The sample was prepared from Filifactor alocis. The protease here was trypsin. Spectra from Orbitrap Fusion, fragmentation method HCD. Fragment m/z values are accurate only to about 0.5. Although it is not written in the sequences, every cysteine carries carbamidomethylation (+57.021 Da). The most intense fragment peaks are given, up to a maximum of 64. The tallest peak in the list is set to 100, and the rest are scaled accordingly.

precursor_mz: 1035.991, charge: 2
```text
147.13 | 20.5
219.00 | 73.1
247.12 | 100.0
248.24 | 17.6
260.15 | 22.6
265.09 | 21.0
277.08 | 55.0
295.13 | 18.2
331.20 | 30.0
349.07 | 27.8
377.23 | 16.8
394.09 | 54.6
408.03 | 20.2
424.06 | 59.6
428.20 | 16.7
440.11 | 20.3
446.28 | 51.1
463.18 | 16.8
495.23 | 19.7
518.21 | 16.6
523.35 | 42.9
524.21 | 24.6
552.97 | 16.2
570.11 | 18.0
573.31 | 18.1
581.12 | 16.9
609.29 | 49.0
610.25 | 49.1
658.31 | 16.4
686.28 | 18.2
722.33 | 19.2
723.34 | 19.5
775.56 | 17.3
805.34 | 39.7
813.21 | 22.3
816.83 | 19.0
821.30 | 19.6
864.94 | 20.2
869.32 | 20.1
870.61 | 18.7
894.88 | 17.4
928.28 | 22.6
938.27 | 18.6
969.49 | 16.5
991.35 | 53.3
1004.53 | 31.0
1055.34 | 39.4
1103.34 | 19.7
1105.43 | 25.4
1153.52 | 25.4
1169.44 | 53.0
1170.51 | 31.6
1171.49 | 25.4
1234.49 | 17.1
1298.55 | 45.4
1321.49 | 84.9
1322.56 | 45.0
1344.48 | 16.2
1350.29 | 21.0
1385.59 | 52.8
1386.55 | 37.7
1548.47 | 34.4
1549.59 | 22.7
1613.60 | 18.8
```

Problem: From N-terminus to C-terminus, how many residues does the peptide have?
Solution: The peptide is 17 residues long.

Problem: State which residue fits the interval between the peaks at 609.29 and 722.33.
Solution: The gap is 113.04, which matches leucine or isoleucine (L/I), residue mass 113.08.

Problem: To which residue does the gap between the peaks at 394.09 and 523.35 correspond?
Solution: Subtraction gives 129.26, which matches the residue mass of glutamate (E) (129.04).

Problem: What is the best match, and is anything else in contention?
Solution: VFFEYSENSVM[+15.9949]LYDALK (firm)

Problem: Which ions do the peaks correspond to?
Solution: 147.13: y1; 219.00: a2; 247.12: b2; 260.15: y2; 331.20: y3; 394.09: b3; 428.20: y4-18; 446.28: y4; 495.23: a4; 523.35: b4; 609.29: y5; 658.31: a5; 686.28: b5; 722.33: y6; 869.32: y7; 1055.34: y9; 1103.34: b9; 1169.44: y10; 1170.51: y10+i; 1298.55: y11; 1385.59: y12; 1386.55: y12+i; 1548.47: y13; 1549.59: y13+i

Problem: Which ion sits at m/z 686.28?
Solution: The annotation at m/z 686.28 is b5, which stands for the first 5 residues (VFFEY), charge 1+.

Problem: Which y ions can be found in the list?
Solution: y1, y2, y3, y4, y5, y6, y7, y9, y10, y11, y12 and y13.

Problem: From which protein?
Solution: Uncharacterized protein (HMPREF0389_01037, D6GQR2), residues 4 to 20.

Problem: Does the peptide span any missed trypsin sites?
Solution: No.